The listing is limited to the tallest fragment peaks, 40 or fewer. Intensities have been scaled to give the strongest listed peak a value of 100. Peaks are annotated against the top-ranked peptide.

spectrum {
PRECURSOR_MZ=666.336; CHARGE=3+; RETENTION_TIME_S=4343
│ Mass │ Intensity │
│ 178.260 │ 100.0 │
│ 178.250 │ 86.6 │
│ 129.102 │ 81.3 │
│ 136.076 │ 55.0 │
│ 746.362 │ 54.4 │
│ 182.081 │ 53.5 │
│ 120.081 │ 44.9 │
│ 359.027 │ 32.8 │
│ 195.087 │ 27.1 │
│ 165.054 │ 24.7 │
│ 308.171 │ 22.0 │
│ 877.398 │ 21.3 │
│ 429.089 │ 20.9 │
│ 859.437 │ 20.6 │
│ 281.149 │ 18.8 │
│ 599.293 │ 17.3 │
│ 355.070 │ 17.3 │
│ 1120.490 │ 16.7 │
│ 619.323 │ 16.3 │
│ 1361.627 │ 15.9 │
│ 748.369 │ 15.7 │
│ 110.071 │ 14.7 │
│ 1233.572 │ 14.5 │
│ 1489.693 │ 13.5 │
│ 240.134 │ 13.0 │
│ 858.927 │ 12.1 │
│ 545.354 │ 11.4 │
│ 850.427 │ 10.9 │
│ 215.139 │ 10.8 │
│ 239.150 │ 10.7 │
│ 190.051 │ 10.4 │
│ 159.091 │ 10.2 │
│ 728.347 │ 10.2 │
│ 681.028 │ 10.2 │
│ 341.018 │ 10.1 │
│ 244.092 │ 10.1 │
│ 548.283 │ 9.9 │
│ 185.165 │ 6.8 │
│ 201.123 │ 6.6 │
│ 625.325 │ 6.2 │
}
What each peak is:
- 110.071: imm. H
- 120.081: imm. F
- 136.076: imm. Y
- 182.081: y1
- 195.087: b2
- 201.123: internal-LS
- 244.092: internal-QD
- 281.149: y2
- 308.171: b3
- 599.293: b6
- 728.347: b7-H2O
- 746.362: b7
- 858.927: b15 2+
- 877.398: b8
- 1120.490: b10
- 1233.572: b11
- 1361.627: b12
- 1489.693: b13
Likeliest peptide: GHLSFGFMQDLQQKVVY, probability 0.99
Modifications: none | Explained intensity: 44% | From protein: Macrosialin (CD68, P34810) | Location: 221-237 | Observed mass: 1995.986 Da | Residues whose order the peaks leave open: G1-H2, S4-G6, Q9-D10, K14-V15

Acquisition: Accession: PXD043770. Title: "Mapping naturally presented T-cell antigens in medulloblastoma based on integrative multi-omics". The sample material stems from Homo sapiens. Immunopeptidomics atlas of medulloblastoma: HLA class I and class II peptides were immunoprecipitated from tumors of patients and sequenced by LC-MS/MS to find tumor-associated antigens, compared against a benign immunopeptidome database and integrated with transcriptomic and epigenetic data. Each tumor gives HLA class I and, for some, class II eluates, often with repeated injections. Recorded for this sample: material: brain tumor tissue; clinical group: medulloblastoma; extract: HLA class II immunoprecipitation (Tü39 and L243). The samples were not digested with a protease. Instrument = Orbitrap Fusion Lumos; fragmentation = HCD.